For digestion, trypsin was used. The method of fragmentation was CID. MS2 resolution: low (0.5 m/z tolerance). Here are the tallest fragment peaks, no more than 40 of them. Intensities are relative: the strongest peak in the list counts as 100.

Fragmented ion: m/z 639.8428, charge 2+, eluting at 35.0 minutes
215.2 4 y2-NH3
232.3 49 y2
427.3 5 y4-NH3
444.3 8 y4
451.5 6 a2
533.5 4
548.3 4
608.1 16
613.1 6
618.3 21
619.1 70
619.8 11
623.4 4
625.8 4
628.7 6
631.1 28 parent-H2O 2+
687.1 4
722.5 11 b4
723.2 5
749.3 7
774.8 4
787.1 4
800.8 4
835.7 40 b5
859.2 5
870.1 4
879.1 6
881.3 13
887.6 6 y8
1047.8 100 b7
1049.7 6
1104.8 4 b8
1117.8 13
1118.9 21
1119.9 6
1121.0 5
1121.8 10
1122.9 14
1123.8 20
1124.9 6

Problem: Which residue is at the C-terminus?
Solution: R, arginine.

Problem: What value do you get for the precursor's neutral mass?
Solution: Computed: 1277.671 Da. Method: (m/z − 1.00728) × 2.

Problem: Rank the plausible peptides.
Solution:
1. (tmtpro)-SSGWIPDGR | 98%